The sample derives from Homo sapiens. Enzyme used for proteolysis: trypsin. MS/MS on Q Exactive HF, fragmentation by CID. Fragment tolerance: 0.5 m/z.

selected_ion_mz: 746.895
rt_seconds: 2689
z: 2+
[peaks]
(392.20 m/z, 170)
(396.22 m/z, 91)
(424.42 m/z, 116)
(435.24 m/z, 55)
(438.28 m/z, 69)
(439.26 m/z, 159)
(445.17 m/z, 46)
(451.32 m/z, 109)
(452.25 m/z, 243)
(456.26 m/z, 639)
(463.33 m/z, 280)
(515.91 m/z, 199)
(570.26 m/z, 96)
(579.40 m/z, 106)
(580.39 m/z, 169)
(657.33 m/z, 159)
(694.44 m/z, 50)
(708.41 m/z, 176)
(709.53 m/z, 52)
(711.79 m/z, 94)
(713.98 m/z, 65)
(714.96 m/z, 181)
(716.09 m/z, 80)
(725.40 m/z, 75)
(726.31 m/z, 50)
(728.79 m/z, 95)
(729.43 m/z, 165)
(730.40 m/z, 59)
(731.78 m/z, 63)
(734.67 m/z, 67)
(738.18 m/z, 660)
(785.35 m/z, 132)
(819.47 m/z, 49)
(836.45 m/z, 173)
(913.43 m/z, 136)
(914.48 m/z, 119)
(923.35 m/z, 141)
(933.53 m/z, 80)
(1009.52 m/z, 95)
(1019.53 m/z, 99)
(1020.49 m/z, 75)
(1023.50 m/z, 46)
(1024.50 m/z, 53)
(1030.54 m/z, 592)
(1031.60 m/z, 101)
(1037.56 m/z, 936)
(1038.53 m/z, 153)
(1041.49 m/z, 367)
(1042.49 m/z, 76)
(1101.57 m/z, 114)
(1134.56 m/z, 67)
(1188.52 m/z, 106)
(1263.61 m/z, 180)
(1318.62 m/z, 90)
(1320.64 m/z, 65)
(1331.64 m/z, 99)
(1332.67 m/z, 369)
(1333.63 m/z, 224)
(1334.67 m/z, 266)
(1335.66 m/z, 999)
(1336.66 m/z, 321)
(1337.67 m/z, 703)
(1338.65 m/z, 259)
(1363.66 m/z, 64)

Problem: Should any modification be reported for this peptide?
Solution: Yes. Reportable: a TMTpro tag on the N-terminus.

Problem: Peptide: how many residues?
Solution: 10 residues.

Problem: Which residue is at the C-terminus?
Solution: Residue: arginine (R).

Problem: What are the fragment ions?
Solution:
  456.26 y4
  570.26 y5
  657.33 y6
  785.35 y7
  913.43 y8
  1041.49 y9
  452.25 b1
  580.39 b2
  708.41 b3
  836.45 b4
  923.35 b5
  1037.56 b6
  1134.56 b7
  1318.62 b9
  438.28 y4-H2O
  439.26 y4-NH3
  1023.50 y9-H2O
  1024.50 y9-NH3
  819.47 b4-NH3
  1019.53 b6-H2O
  424.42 a1
  1009.52 a6
  738.18 precursor-H2O^2
  709.53 b3 isotope
  1038.53 b6 isotope
  1042.49 y9 isotope

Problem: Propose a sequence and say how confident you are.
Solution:
- [+304.2071]-FQQQSNPPSR (prob. 0.99)

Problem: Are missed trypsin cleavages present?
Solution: No missed cleavages.

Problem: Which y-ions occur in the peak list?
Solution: y4, y5, y6, y7, y8 and y9.

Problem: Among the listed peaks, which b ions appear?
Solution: b1, b2, b3, b4, b5, b6, b7 and b9.